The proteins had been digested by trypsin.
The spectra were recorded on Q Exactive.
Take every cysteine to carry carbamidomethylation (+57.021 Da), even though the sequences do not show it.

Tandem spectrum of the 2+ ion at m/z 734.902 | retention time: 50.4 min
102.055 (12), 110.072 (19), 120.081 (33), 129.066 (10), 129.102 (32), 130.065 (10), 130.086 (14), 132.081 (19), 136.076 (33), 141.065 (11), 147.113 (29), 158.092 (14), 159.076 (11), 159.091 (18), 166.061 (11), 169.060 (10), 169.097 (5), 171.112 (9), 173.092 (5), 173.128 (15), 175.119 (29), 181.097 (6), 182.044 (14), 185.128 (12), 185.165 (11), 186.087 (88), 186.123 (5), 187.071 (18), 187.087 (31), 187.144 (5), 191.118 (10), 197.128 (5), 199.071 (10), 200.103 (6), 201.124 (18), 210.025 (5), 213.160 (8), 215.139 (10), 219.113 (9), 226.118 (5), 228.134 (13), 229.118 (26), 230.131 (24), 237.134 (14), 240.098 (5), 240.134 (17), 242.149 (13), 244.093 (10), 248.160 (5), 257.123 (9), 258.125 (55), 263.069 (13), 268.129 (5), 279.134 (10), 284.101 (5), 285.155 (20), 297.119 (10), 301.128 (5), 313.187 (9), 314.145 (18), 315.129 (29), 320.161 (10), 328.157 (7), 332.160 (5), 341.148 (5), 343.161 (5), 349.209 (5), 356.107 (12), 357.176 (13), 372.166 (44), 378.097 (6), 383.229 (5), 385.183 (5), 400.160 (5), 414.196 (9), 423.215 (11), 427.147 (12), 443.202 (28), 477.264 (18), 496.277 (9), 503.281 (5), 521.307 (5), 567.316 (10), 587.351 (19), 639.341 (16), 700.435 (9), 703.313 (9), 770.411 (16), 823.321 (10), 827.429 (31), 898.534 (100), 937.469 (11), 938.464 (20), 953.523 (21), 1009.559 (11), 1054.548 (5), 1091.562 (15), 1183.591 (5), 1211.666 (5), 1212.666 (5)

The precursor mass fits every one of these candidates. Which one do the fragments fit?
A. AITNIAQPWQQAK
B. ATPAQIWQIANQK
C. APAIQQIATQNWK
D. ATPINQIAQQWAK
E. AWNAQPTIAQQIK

E - AWNAQPTIAQQIK.

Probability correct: 0.99
Fragment assignments: 147.11 is y1 +K, 587.35 is y5, 700.44 is y6 +I, 898.53 is y8 +PT, 1211.67 is y11 +NAQ, 258.13 is b2 +AW, 372.17 is b3 +N, 443.20 is b4 +A, 129.10 is y1-H2O, 130.09 is y1-NH3, 1009.56 is y9-NH3, 230.13 is a2, 313.19 is int(IAQ), 314.15 is int(NAQ), 383.23 is int(PTIA), 639.34 is int(PTIAQQ), 159.09 is imm(W), 1212.67 is y11 iso1